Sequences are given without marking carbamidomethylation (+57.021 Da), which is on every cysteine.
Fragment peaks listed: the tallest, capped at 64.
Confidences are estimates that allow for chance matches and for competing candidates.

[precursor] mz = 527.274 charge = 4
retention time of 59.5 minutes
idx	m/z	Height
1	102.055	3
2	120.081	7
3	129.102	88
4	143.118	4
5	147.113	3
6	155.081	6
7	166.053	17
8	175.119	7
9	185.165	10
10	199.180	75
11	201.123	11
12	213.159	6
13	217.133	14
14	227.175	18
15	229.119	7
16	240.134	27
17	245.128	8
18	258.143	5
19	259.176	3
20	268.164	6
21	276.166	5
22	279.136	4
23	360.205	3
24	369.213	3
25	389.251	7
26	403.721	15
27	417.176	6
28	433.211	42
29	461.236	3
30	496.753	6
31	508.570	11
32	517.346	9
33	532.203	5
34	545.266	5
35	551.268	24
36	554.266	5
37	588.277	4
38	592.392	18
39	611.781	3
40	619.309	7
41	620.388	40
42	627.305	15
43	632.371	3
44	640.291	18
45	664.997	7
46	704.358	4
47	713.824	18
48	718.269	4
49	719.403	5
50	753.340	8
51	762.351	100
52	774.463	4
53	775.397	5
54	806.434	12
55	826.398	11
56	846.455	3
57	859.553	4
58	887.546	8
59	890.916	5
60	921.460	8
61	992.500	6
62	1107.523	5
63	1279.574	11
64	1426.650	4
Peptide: LIVEKPFGDDADSSDKITR
Confidence: 99%
Runners-up: none close
Modified residues: none; Molecular formula: C91H148N24O33; Matched intensity: 66%; Bonds covered: 18 of 18; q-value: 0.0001; Measured neutral mass: 2105.067 Da
Marked peaks:
m/z 102.055: immonium E
m/z 120.081: immonium F
m/z 175.119: y1
m/z 185.165: IV-CO internal
m/z 199.180: a2
m/z 201.123: VE-CO internal
m/z 213.159: IV internal
m/z 217.133: PF-CO internal
m/z 227.175: b2
m/z 229.119: VE internal
m/z 240.134: EK-H2O internal
m/z 245.128: PF internal
m/z 258.143: EK internal
m/z 259.176: y4 2+
m/z 276.166: y2
m/z 360.205: y6 2+
m/z 389.251: y3
m/z 403.721: y7 2+
m/z 417.176: PFGD internal
m/z 461.236: y8 2+
m/z 496.753: y9 2+
m/z 508.570: y14 3+
m/z 517.346: y4
m/z 532.203: PFGDD internal
m/z 545.266: y10-H2O 2+
m/z 551.268: y15 3+
m/z 554.266: y10 2+
m/z 611.781: y11 2+
m/z 627.305: y17 3+
m/z 632.371: y5
m/z 640.291: y12 2+
m/z 664.997: y18 3+
m/z 713.824: y13 2+
m/z 719.403: y6
m/z 753.340: y14-H2O 2+
m/z 762.351: y14 2+
m/z 806.434: y7
m/z 826.398: y15 2+
m/z 890.916: y16 2+
m/z 921.460: y8
m/z 992.500: y9
m/z 1107.523: y10
m/z 1279.574: y12
m/z 1426.650: y13

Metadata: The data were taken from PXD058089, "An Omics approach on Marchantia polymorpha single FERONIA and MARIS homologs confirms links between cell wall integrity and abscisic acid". Source organism: Marchantia polymorpha. Sample details: run type: fraction series; material: thallus with rhizoids; pooled conditions: Tak-1, Tak-2, Mpfer-1, Mpmri-1; extract: strong cation exchange fractionation; fraction: SCX fraction 7. Protein cleavage by trypsin. The measurements used Q Exactive Plus as the mass spectrometer and HCD for fragmentation.